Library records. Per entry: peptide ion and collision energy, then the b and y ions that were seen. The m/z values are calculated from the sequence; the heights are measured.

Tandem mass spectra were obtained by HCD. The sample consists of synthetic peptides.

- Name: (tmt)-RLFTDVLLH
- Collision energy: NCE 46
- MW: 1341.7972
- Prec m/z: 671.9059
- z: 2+
156.0768 : 100% [y1]
269.1608 : 6% [y2]
386.2713 : 7% [b1]
431.7528 : 53% [b5^2]
481.2870 : 3% [b6^2]
646.4238 : 2% [b3]
747.4715 : 5% [b4]
844.4564 : 4% [y7]
862.4984 : 80% [b5]
961.5668 : 8% [b6]
1074.6509 : 4% [b7]
$$$$

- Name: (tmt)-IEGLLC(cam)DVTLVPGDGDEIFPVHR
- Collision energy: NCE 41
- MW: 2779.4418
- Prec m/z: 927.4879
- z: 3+
175.1190 : 23% [y1]
312.1779 : 8% [y2]
343.2543 : 13% [b1]
411.2463 : 2% [y3]
472.2969 : 18% [b2]
508.2990 : 27% [y4]
529.3184 : 27% [b3]
642.4024 : 100% [b4]
655.3674 : 16% [y5]
669.8255 : 2% [y12^2]
755.4865 : 80% [b5]
768.4515 : 12% [y6]
897.4941 : 22% [y7]
915.5171 : 18% [b6]
1012.5211 : 3% [y8]
1030.5441 : 65% [b7]
1069.5425 : 20% [y9]
1129.6124 : 9% [b8]
1184.5695 : 4% [y10]
1230.6602 : 8% [b9]
1241.5909 : 7% [y11]
1338.6437 : 34% [y12]
1343.7443 : 1% [b10]
1437.7122 : 2% [y13]
$$$$

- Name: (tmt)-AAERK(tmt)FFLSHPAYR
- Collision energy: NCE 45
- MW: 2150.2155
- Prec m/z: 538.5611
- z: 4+
175.1190 : 85% [y1]
253.6397 : 12% [y4^2]
301.2073 : 16% [b1]
329.1977 : 5% [b4^2]
338.1823 : 20% [y2]
372.2444 : 14% [b2]
387.9097 : 3% [b6^3]
409.2194 : 38% [y3]
436.9325 : 6% [b7^3]
474.6272 : 4% [b8^3]
501.2870 : 14% [b3]
503.6378 : 10% [b9^3]
506.2722 : 100% [y4]
549.3242 : 7% [b10^3]
581.3608 : 6% [b6^2]
605.3541 : 2% [b12^3]
643.3311 : 8% [y5]
654.8951 : 12% [b7^2]
657.3881 : 10% [b4]
711.4371 : 8% [b8^2]
730.3631 : 14% [y6]
754.9531 : 8% [b9^2]
843.4471 : 8% [y7]
990.5156 : 5% [y8]
1137.5840 : 4% [y9]
1308.7828 : 3% [b7]
$$$$

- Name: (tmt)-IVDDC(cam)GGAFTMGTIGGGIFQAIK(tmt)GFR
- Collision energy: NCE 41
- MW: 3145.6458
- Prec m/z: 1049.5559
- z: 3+
175.1190 : 11% [y1]
322.1874 : 2% [y2]
343.2543 : 37% [b1]
368.7370 : 2% [y4^2]
379.2088 : 9% [y3]
425.2790 : 2% [y5^2]
442.3227 : 21% [b2]
460.7976 : 2% [y6^2]
524.8269 : 2% [y7^2]
557.3496 : 40% [b3]
598.3611 : 6% [y8^2]
672.3766 : 49% [b4]
683.4139 : 2% [y10^2]
711.9246 : 4% [y11^2]
736.4667 : 12% [y4]
740.4353 : 8% [y12^2]
796.9774 : 6% [y13^2]
847.5012 : 2% [y14^2]
849.5508 : 7% [y5]
876.0119 : 4% [y15^2]
889.4287 : 18% [b6]
920.5879 : 14% [y6]
941.5322 : 2% [y16^2]
946.4501 : 70% [b7]
992.0560 : 2% [y17^2]
1017.4872 : 100% [b8]
1048.6465 : 13% [y7]
1164.5557 : 27% [b9]
1195.7148 : 21% [y8]
1265.6034 : 13% [b10]
1308.7990 : 5% [y9]
1365.8204 : 9% [y10]
1396.6438 : 4% [b11]
1422.8419 : 13% [y11]
1453.6653 : 5% [b12]
1479.8634 : 51% [y12]
1554.7130 : 2% [b13]
1592.9474 : 13% [y13]
1693.9951 : 4% [y14]
1751.0166 : 11% [y15]
1882.0570 : 5% [y16]
1983.1047 : 2% [y17]
$$$$

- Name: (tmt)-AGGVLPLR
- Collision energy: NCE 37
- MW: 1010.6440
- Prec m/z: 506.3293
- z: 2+
175.1190 : 72% [y1]
288.2030 : 1% [y2]
301.2073 : 12% [b1]
358.2288 : 4% [b2]
385.2558 : 15% [y3]
415.2502 : 13% [b3]
498.3398 : 5% [y4]
514.3187 : 72% [b4]
597.4083 : 2% [y5]
627.4027 : 100% [b5]
654.4297 : 5% [y6]
711.4512 : 22% [y7]
724.4555 : 7% [b6]
837.5396 : 17% [b7]
$$$$

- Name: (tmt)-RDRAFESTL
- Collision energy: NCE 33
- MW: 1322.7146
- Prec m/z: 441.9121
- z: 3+
132.1019 : 100% [y1]
193.6393 : 1% [b1^2]
233.1496 : 31% [y2]
251.1528 : 12% [b2^2]
320.1816 : 1% [y3]
329.2033 : 9% [b3^2]
364.7219 : 7% [b4^2]
386.2713 : 5% [b1]
438.2561 : 12% [b5^2]
501.2982 : 12% [b2]
502.7774 : 85% [b6^2]
546.2934 : 64% [b7^2]
596.8173 : 42% [b8^2]
823.4308 : 3% [y7]
$$$$

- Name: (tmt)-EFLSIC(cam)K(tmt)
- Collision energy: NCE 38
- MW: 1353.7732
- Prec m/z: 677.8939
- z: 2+
359.2128 : 100% [b1]
376.2757 : 36% [y1]
506.2812 : 64% [b2]
536.3064 : 58% [y2]
619.3653 : 39% [b3]
649.3904 : 20% [y3]
706.3973 : 44% [b4]
736.4225 : 39% [y4]
819.4814 : 12% [b5]
849.5065 : 16% [y5]
979.5120 : 5% [b6]
996.5750 : 18% [y6]
$$$$

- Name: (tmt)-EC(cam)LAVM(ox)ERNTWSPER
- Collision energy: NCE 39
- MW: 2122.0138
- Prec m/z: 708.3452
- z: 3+
175.1190 : 100% [y1]
304.1616 : 3% [y2]
359.2128 : 22% [b1]
401.2143 : 27% [y3]
488.2463 : 22% [y4]
519.2435 : 36% [b2]
523.2623 : 18% [y8^2]
587.7836 : 10% [y9^2]
617.8097 : 1% [b8^2]
632.3275 : 39% [b3]
674.3256 : 25% [y5]
703.3646 : 77% [b4]
725.3550 : 2% [b10^2]
775.3734 : 12% [y6]
802.4330 : 26% [b5]
818.3947 : 2% [b11^2]
861.9107 : 3% [b12^2]
889.4163 : 19% [y7]
$$$$

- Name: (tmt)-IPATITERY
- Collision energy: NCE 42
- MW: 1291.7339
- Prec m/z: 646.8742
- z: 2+
182.0812 : 5% [y1]
338.1823 : 32% [y2]
343.2543 : 100% [b1]
427.2243 : 2% [y7^2]
440.3070 : 3% [b2]
467.2249 : 4% [y3]
511.3441 : 21% [b3]
556.3373 : 2% [b8^2]
568.2725 : 7% [y4]
612.3918 : 42% [b4]
681.3566 : 5% [y5]
782.4043 : 9% [y6]
826.5236 : 4% [b6]
853.4414 : 10% [y7]
950.4942 : 83% [y8]
955.5662 : 5% [b7]
$$$$